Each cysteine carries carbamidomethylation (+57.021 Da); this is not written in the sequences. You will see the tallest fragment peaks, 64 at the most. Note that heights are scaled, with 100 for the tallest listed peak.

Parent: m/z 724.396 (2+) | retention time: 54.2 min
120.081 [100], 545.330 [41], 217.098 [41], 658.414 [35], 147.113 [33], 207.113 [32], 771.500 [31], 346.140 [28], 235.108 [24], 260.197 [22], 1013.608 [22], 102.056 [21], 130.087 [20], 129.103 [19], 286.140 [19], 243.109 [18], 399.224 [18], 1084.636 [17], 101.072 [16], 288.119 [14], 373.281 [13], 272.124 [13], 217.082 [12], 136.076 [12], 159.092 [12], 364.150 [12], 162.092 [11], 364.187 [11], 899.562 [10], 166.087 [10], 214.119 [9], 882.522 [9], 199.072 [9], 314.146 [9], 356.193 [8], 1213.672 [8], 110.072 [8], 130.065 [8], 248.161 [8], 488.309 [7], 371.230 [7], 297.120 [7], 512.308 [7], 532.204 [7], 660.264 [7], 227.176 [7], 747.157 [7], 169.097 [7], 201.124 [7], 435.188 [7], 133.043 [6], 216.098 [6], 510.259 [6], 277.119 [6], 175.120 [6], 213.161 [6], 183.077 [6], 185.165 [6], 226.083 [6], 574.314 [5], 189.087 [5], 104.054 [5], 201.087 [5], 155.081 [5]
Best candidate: FSEANQLLGDIIK, probability 99%
Modified residues: none; Explained intensity: 78%; Bonds covered: 11 of 12; Stretches of unproven order: F1-S2
Explained peaks:
101.072 imm Q
102.056 imm E
120.081 imm F
129.103 y1-H2O+
130.087 y1-NH3+
147.113 y1+
183.077 internal EA-H2O
189.087 internal SE-CO
199.072 internal SE-H2O
201.087 internal EA
207.113 a2+
217.082 internal SE
217.098 b2-H2O+
227.176 internal LL
235.108 b2+
243.109 internal NQ
260.197 y2+
286.140 internal LGD
288.119 internal SEA
314.146 internal ANQ
346.140 b3-H2O+
356.193 internal NQL
364.150 b3+
373.281 y3+
399.224 internal LLGD
435.188 b4+
488.309 y4+
532.204 b5-NH3+
545.330 y5+
658.414 y6+
660.264 b6-NH3+
771.500 y7+
882.522 y8-NH3+
899.562 y8+
1013.608 y9+
1084.636 y10+
1213.672 y11+

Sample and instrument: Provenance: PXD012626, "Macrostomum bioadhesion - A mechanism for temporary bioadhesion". The sample was prepared from Macrostomum lignano. Conditions of this sample: strain: DV1; material: tail tissue; extract: deglycosylated. enzyme=trypsin. Acquired on Q Exactive with HCD.